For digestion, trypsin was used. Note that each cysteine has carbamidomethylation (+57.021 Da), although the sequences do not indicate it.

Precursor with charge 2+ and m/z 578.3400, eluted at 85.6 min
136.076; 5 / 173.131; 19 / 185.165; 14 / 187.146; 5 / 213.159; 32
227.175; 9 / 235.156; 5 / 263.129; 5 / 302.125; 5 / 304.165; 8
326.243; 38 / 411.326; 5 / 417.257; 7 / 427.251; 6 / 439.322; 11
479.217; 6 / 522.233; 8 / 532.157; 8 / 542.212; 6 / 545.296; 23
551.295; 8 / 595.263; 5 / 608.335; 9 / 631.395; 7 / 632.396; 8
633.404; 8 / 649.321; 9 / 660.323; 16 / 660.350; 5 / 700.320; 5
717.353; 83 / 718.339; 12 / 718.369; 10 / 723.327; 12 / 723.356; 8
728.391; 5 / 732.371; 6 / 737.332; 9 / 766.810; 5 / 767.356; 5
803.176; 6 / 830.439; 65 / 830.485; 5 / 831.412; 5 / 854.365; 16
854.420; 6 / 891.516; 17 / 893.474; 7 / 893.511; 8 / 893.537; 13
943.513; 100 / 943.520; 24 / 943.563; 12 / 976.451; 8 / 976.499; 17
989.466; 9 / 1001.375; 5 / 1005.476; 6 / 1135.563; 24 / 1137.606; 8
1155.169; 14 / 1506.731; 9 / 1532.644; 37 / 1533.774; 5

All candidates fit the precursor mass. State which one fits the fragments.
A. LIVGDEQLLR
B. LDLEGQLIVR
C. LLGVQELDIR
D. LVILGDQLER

LVILGDQLER (D). Looking at matched b and y ions, we get 3 for A, 0 for B, 1 for C and 9 for D.

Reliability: very strong
Assignments:
- 185.165: a2
- 213.159: b2
- 304.165: y2
- 326.243: b3
- 439.322: b4
- 545.296: y4
- 660.323: y5
- 700.320: y6-17
- 717.353: y6
- 830.439: y7
- 943.520: y8